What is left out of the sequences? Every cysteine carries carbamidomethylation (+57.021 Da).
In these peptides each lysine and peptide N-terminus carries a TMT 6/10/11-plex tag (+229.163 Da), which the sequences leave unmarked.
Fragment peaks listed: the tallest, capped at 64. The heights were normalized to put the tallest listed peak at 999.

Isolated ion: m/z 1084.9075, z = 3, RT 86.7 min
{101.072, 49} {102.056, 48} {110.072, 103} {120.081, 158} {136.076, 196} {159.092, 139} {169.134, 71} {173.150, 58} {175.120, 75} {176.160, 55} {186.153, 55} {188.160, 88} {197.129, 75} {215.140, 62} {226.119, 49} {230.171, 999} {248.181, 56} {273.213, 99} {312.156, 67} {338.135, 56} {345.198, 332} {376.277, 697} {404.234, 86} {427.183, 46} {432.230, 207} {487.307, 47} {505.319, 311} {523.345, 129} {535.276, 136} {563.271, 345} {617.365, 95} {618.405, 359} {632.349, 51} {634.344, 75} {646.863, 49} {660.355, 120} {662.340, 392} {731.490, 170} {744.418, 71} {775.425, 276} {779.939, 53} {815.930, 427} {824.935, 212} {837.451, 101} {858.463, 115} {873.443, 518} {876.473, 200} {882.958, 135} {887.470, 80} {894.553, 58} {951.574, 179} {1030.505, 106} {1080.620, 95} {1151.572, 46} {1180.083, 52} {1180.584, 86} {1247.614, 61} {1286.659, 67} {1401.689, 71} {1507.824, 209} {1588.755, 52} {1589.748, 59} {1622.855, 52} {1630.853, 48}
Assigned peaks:
102.056	imm E
136.076	imm Y
159.092	imm W
169.134	int(PV-28)
197.129	int(PV)
215.140	int(LT)
230.171	whole tag
312.156	int(PVD)
345.198	b1
376.277	y1
404.234	a2
427.183	int(PVDD)
432.230	b2
487.307	y2-18
505.319	y2
535.276	a3
563.271	b3
618.405	y3
634.344	a4
660.355	b9^2
662.340	b4
731.490	y4
775.425	b5
815.930	b12^2
858.463	b6-18
873.443	b13^2
876.473	b6
894.553	y5
951.574	y6
1030.505	b17^2
1080.620	y7
1151.572	b19^2
1180.083	b20^2
1180.584	b20^2 M+1
1507.824	y12
1622.855	y13
1630.853	b12
Best hit: DSMVLTWTRPVDDGGAEIEGYILEK - near certain, 99%
Modified residues: only the fixed ones
Formula: C139[13C]8H232N32[15N]2O46S
Calculated mass: 3251.6790 Da
Error: +6.7 ppm
Explained intensity: 77%
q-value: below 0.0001
Protein: Titin (Ttn, A2ASS6)
Location: 26705-26729
Residues the ladder does not order: W7-R9, P10-D12, G14-E17

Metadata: Organism of origin: Mus musculus. The sample: material: skeletal muscle. The enzyme used for digestion was trypsin. The measurements were made on Q Exactive HF.